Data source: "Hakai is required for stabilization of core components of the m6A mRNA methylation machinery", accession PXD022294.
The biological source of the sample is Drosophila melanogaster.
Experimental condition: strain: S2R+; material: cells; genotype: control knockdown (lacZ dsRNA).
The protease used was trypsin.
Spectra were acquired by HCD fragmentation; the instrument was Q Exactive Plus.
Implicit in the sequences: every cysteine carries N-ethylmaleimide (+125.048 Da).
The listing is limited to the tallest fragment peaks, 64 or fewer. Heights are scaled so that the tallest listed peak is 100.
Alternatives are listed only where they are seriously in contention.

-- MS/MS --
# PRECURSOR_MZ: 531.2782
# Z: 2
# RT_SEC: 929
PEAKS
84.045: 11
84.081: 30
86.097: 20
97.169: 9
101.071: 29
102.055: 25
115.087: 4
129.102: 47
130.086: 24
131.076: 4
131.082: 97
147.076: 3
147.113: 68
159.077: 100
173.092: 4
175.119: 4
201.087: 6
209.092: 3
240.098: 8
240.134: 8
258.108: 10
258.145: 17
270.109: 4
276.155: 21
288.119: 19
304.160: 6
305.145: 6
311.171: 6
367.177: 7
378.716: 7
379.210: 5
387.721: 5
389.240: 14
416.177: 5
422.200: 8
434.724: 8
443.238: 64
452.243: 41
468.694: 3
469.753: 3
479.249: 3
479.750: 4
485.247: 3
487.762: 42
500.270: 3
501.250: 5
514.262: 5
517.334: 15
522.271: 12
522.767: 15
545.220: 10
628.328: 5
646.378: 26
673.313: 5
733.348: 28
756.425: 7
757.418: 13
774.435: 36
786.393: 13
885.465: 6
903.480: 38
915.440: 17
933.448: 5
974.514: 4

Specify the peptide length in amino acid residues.
Peptide length = 9 residues.

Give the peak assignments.
| m/z | ion |
|---|---|
| 159.077 | b2 |
| 131.082 | a2 |
| 147.113 | y1 |
| 443.238 | y7-H2O 2+ |
| 129.102 | y1-H2O |
| 487.762 | y8 2+ |
| 452.243 | y7 2+ |
| 903.480 | y7 |
| 774.435 | y6 |
| 84.081 | imm(K-NH3) |
| 101.071 | imm(Q) |
| 646.378 | y5 |
| 102.055 | imm(E) |
| 130.086 | y1-NH3 |
| 276.155 | y2 |
| 86.097 | imm(L/I) |
| 288.119 | b3 |
| 915.440 | b8 |
| 258.145 | y2-H2O |
| 522.767 | p-NH3 2+ |
| 517.334 | y4 |
| 389.240 | y3 |
| 786.393 | b7 |
| 522.271 | p-H2O 2+ |
| 84.045 | imm(E-H2O) |
| 545.220 | b5 |
| 258.108 | int(EQ) |
| 240.098 | int(EQ-H2O) |
| 756.425 | y6-H2O |
| 378.716 | y6-H2O 2+ |
| 201.087 | int(AE) |
| 885.465 | y7-H2O |
| 387.721 | y6 2+ |
| 673.313 | b6 |
| 416.177 | b4 |
| 379.210 | y6-NH3 2+ |
| 270.109 | b3-H2O |
| 173.092 | int(AE-CO) |
| 974.514 | y8 |
| 479.750 | y8-NH3 2+ isotope |
| 479.249 | y8-NH3 2+ |
| 500.270 | int(EKIE) |

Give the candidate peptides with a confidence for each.
SAEQEKIEK
ID confidence: 0.99